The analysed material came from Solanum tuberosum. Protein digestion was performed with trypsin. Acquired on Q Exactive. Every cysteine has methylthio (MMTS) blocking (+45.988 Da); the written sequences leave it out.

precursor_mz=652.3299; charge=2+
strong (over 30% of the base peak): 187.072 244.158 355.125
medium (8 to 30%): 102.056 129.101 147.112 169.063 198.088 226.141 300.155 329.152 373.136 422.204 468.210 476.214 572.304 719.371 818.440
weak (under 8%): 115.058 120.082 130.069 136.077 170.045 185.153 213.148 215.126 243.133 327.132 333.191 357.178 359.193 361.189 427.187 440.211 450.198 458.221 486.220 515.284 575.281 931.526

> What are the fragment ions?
{"y1 +K": 147.112, "y3 +DP": 359.193, "y5 +GV": 515.284, "y6 +G": 572.304, "y7 +F": 719.371, "y8 +V": 818.440, "y9 +L": 931.526, "b2 +EG": 187.072, "b4 +GE": 373.136, "b5 +L": 486.220, "y1-H2O": 129.101, "b2-H2O": 169.063, "b4-H2O": 355.125, "b5-H2O": 468.210, "a1": 102.056, "a5": 458.221, "EL internal": 243.133, "GEL internal": 300.155, "GGEL internal": 357.178, "VFGG internal": 361.189, "imm. F": 120.082}

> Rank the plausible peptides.
- EGGELVFGGVDPK, probability 0.99

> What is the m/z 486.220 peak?
Ion: b5. m/z: 486.220. Corresponds to the first 5 residues (EGGEL), charge 1+.

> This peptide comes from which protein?
Aspartic proteinase (KY290_004195, A0ABQ7WV23), residues 251 to 263; it is shared, with other genes numbering 6.

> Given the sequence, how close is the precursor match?
The mass error is -0.3 ppm, as the calculated m/z is 652.3301.